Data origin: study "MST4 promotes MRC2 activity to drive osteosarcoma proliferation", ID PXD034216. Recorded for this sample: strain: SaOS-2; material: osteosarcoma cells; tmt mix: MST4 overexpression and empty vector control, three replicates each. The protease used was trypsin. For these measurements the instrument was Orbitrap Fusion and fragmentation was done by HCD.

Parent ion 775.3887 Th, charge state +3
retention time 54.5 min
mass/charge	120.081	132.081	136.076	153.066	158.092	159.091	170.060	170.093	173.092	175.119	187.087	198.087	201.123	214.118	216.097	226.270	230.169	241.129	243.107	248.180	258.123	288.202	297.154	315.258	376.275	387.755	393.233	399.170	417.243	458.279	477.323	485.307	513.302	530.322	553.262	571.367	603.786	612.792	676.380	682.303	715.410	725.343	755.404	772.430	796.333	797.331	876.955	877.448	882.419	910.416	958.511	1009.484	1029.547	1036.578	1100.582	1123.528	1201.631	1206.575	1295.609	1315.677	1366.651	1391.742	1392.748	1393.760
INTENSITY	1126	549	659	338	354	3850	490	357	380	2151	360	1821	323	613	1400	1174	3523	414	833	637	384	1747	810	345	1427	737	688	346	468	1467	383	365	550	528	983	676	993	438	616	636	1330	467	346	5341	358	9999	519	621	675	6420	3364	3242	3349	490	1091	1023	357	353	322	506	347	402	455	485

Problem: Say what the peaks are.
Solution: 136.076 = immonium Y, 158.092 = y1-NH3+, 159.091 = immonium W, 173.092 = internal TA, 175.119 = y1+, 198.087 = internal NT-H2O, 214.118 = internal VN, 216.097 = internal NT, 230.169 = tag ion, 243.107 = internal GGQ, 258.123 = internal AW, 288.202 = y2+, 393.233 = b1+, 417.243 = y3+, 513.302 = y4-NH3+, 553.262 = b2+, 682.303 = b3+, 715.410 = y6+, 755.404 = y7-NH3+, 772.430 = y7+, 797.331 = b4+, 877.448 = y16-H2O++, 882.419 = a5+, 910.416 = b5+, 958.511 = y8+, 1009.484 = b6+, 1029.547 = y9+, 1100.582 = y10+, 1123.528 = b7+, 1201.631 = y11+, 1206.575 = b8-H2O+, 1295.609 = b9+, 1315.677 = y12+, 1366.651 = b10+

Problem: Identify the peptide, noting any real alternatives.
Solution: (tmt)-YC(cam)EDIVNTAAWGGQLELR, probability 99%

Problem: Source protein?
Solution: Deubiquitinase OTUD6B (OTUD6B, Q8N6M0), residues 215 to 232.

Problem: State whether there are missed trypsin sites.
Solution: It has none.

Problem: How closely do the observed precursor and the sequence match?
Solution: With a calculated m/z of 775.3896, the error comes to -1.2 ppm.

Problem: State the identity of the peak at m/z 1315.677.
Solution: At m/z 1315.677: y12+, corresponding to the last 12 residues (NTAAWGGQLELR), charge 1+.